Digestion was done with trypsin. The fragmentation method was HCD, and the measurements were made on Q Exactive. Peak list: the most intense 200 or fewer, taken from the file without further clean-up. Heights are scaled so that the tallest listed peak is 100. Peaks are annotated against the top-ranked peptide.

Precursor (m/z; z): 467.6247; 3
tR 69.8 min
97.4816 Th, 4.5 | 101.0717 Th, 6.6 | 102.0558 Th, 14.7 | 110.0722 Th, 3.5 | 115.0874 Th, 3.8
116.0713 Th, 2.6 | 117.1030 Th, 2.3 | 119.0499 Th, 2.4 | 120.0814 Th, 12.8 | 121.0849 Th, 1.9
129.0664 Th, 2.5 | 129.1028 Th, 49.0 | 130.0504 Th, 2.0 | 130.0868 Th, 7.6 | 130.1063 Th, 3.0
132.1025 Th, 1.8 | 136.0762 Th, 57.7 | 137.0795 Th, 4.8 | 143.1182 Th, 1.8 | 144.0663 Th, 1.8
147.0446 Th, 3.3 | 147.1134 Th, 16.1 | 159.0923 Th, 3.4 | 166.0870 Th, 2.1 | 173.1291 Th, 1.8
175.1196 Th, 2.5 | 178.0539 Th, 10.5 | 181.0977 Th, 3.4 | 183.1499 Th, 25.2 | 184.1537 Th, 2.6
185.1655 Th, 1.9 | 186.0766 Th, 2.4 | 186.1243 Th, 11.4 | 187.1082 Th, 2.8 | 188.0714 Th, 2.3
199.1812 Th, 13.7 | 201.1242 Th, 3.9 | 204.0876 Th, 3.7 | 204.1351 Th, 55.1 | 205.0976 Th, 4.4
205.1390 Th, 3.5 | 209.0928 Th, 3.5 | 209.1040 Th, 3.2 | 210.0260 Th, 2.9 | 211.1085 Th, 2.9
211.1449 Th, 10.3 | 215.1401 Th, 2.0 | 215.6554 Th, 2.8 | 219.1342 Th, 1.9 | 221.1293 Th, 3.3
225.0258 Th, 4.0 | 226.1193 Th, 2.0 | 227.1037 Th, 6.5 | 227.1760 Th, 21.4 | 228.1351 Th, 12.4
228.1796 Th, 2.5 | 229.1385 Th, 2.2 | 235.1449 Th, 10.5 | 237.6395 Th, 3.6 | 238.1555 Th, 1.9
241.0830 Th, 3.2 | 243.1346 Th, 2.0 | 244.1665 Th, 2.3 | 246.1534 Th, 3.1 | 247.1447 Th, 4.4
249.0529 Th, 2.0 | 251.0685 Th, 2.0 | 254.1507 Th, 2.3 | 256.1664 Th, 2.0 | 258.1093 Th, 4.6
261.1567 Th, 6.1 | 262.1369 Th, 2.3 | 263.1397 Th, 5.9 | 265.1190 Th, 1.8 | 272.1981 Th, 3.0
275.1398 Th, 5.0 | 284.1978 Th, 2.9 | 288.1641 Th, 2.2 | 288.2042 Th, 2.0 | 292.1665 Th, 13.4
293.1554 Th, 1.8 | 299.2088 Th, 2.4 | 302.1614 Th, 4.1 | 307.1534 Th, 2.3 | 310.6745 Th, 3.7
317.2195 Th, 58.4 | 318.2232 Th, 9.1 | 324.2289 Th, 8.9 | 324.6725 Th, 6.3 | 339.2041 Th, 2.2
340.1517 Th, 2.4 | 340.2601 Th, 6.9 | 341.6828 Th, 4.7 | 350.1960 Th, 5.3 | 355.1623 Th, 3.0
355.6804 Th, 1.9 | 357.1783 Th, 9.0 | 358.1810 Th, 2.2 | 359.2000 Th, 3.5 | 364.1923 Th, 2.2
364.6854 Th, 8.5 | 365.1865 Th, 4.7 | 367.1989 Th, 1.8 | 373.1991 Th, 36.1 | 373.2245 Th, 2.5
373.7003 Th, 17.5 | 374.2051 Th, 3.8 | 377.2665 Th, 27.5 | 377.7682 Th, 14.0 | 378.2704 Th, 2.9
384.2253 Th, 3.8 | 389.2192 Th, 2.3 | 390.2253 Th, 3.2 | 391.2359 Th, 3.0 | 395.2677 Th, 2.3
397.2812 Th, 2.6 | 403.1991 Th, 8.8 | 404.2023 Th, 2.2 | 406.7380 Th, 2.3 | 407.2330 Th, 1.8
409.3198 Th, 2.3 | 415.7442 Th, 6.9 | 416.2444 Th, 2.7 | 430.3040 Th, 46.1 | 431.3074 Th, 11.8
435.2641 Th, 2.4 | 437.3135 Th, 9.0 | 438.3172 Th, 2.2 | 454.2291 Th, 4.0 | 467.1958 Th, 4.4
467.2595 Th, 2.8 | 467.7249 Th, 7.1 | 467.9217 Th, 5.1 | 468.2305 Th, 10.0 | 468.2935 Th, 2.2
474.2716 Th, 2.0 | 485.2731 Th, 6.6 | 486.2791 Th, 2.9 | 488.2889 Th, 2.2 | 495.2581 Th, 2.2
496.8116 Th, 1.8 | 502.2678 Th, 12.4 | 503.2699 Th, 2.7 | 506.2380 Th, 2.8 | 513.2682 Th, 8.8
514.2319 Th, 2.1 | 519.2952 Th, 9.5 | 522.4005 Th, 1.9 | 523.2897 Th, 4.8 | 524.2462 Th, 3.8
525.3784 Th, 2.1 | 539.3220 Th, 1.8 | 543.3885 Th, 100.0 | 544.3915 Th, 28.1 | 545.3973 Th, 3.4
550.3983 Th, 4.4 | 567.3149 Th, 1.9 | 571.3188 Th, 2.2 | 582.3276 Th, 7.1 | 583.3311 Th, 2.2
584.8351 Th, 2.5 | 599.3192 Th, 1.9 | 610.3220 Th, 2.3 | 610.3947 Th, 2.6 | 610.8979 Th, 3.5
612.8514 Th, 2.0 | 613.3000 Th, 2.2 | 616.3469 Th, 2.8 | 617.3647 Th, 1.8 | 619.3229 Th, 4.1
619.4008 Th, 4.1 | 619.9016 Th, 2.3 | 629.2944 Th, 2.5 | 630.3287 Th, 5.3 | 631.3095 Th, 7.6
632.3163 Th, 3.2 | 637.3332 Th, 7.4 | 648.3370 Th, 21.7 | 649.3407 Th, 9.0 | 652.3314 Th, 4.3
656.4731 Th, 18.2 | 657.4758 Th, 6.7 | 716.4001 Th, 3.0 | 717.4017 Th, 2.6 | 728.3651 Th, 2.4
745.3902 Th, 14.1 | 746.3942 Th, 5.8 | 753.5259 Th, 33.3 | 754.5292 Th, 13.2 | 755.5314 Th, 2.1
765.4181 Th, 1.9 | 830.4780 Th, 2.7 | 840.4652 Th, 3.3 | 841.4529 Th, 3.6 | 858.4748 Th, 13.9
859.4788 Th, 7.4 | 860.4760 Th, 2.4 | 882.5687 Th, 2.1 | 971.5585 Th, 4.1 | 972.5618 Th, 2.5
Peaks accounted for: 147.1134 = y1; 204.1351 = y2; 317.2195 = y3; 430.3040 = y4; 215.6554 = y4(2+); 543.3885 = y5; 272.1981 = y5(2+); 656.4731 = y6; 753.5259 = y7; 377.2665 = y7(2+); 882.5687 = y8; 619.4008 = y11(2+); 292.1665 = b2; 391.2359 = b3; 519.2952 = b4; 648.3370 = b5; 324.6725 = b5(2+); 745.3902 = b6; 373.1991 = b6(2+); 858.4748 = b7; 971.5585 = b8; 129.1028 = y1-H2O; 130.0868 = y1-NH3; 186.1243 = y2-H2O; 187.1082 = y2-NH3; 299.2088 = y3-H2O; 496.8116 = y9-H2O(2+); 610.3947 = y11-H2O(2+); 275.1398 = b2-NH3; 373.2245 = b3-H2O; 502.2678 = b4-NH3; 630.3287 = b5-H2O; 631.3095 = b5-NH3; 728.3651 = b6-NH3; 364.1923 = b6-H2O(2+); 364.6854 = b6-NH3(2+); 840.4652 = b7-H2O; 841.4529 = b7-NH3; 830.4780 = a7; 183.1499 = int PI-CO; 199.1812 = int IL-CO; 209.0928 = int EP-H2O; 211.1449 = int PI; 227.1037 = int EP; 227.1760 = int IL; 228.1351 = int VQ; 258.1093 = int QE; 284.1978 = int LLG; 324.2289 = int PIL; 340.2601 = int ILL; 355.1623 = int QEP; 357.1783 = int VQE; 397.2812 = int LLLG; 437.3135 = int PILL; 454.2291 = int VQEP; 485.2731 = int KVQE; 550.3983 = int PILLL; 101.0717 = immonium Q; 102.0558 = immonium E; 136.0762 = immonium Y; 130.1063 = y1-H2O+i; 137.0795 = immonium Y+i; 184.1537 = int PI-CO+i; 205.1390 = y2+i; 228.1796 = int IL+i; 229.1385 = int VQ+i; 318.2232 = y3+i; 358.1810 = int VQE+i; 365.1865 = b6-NH3(2+)+i; 373.7003 = b6(2+)+i; 374.2051 = b6(2+)+2i; 377.7682 = y7(2+)+i; 378.2704 = y7(2+)+2i; 431.3074 = y4+i; 438.3172 = int PILL+i; 486.2791 = int KVQE+i; 503.2699 = b4-NH3+i; 544.3915 = y5+i; 545.3973 = y5+2i; 610.8979 = y11-H2O(2+)+i; 619.9016 = y11(2+)+i; 632.3163 = b5-NH3+i; 649.3407 = b5+i; 657.4758 = y6+i; 746.3942 = b6+i; 754.5292 = y7+i; 755.5314 = y7+2i; 859.4788 = b7+i; 860.4760 = b7+2i; 972.5618 = b8+i
Candidate peptides:
1. YKVQEPILLLGK	0.99
PTMs: none | Calculated monoisotopic mass: 1399.8439 Da | Share of listed intensity explained: 74% | Bonds covered: 11 of 11 | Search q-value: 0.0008 | Neutral mass: 1399.852 Da